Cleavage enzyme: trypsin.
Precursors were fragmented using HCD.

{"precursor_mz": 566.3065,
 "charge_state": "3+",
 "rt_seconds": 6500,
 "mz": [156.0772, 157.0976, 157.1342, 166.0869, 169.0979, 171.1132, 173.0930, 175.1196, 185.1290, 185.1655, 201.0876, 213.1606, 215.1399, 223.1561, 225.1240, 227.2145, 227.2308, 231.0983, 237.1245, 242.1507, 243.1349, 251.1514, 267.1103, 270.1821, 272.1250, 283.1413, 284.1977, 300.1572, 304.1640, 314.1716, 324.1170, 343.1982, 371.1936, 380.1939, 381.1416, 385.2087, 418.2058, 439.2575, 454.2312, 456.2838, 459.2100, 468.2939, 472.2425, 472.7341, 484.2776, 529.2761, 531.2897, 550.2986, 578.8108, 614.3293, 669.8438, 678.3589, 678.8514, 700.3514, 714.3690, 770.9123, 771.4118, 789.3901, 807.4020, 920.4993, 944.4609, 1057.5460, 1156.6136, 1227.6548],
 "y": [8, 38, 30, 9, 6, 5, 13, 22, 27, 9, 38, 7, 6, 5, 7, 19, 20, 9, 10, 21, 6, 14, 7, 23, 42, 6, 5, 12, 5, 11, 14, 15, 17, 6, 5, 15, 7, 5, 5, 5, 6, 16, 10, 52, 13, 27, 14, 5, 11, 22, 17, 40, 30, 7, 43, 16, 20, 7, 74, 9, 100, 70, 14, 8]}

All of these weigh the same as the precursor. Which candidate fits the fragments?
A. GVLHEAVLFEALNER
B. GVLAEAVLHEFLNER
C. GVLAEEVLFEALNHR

It is B, GVLAEAVLHEFLNER.

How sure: 99%
Ions assigned:
y1+	175.12
y2+	304.16
y3+	418.21
y4+	531.29
y5+	678.36
y6+	807.40
y7+	944.46
y7++	472.73
y8+	1057.55
y8++	529.28
y9+	1156.61
y9++	578.81
y10+	1227.65
y10++	614.33
y11++	678.85
y12++	714.37
y13++	770.91
b2+	157.10
b3+	270.18
y6-H2O+	789.39
y11-H2O++	669.84
internal LA-CO	157.13
internal AV	171.11
internal AE-CO	173.09
internal LA	185.13
internal VL-CO	185.17
internal AE	201.09
internal VL	213.16
internal LH-CO	223.16
internal LH	251.15
internal HE	267.11
internal AEA	272.13
internal VLA	284.20
internal EAV	300.16
internal LAE	314.17
internal AEAV	371.19
internal LHE	380.19
internal LAEA	385.21
y13++ isotope	771.41